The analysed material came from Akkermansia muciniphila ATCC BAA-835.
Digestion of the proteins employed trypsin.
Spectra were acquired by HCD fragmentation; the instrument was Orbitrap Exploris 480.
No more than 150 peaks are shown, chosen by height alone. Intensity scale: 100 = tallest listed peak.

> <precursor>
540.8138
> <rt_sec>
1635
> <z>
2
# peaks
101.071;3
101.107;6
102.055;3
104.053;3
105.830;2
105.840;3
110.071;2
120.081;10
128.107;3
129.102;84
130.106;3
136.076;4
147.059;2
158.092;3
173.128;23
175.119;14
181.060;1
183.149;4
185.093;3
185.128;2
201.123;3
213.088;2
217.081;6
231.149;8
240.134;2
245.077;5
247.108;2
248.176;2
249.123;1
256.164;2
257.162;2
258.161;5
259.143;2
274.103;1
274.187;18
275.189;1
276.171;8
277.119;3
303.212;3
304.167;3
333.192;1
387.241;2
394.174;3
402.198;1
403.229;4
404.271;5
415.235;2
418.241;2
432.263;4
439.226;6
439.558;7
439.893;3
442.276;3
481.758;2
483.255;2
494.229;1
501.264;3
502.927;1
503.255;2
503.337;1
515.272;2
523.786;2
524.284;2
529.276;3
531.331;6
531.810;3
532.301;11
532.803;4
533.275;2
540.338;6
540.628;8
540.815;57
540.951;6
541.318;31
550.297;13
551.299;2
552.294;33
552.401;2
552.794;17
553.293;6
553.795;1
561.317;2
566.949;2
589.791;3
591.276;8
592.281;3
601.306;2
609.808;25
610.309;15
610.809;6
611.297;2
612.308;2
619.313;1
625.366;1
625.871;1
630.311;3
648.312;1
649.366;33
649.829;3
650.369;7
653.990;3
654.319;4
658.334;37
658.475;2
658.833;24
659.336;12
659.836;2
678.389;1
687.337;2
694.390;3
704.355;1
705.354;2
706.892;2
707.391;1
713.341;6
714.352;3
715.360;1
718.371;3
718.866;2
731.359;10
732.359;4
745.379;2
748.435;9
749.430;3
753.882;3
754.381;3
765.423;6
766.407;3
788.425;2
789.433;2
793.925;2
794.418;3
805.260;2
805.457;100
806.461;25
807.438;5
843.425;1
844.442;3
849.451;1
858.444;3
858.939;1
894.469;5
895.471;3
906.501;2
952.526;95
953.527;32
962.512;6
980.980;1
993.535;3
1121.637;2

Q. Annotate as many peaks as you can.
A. 175.119 is y(1)+ +R | 274.187 is y(2)+ +V | 403.229 is y(3)+ +E | 550.297 is y(4)+ +F | 649.366 is y(5)+ +V | 748.435 is y(6)+ +V | 805.457 is y(7)+ +G | 952.526 is y(8)+ +F | 276.171 is b(2)+ +KF | 333.192 is b(3)+ +G | 432.263 is b(4)+ +V | 531.331 is b(5)+ +V | 807.438 is b(7)+ +FE | 906.501 is b(8)+ +V | 158.092 is y(1)-NH3+ | 257.162 is y(2)-NH3+ | 533.275 is y(4)-NH3+ | 788.425 is y(7)-NH3+ | 258.161 is b(2)-H2O+ | 259.143 is b(2)-NH3+ | 415.235 is b(4)-NH3+ | 101.107 is a(1)+ | 248.176 is a(2)+ | 503.337 is a(5)+ | 531.810 is p-H2O++ | 532.301 is p-NH3++ | 540.815 is p++ | 249.123 is internal FE-CO | 256.164 is internal GVV | 277.119 is internal FE | 304.167 is internal FGV | 102.055 is imm. E | 120.081 is imm. F | 275.189 is y(2)+ isotope | 532.803 is p-NH3++ isotope | 541.318 is p++ isotope | 551.299 is y(4)+ isotope | 650.369 is y(5)+ isotope | 789.433 is y(7)-NH3+ isotope | 806.461 is y(7)+ isotope | 953.527 is y(8)+ isotope

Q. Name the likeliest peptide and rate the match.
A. KFGVVFEVR
Certainty: secure, 99%
Probable co-eluting peptide: SGEKVETLPDGSVRIPGMMR, charge 4, m/z 540.53; its peaks: 274.103 is b(3)+ | 402.198 is b(4)+ | 501.264 is b(5)+ | 591.276 is y(5)+ | 630.311 is b(6)+ | 704.355 is y(6)+ | 731.359 is b(7)+ | 844.442 is b(8)+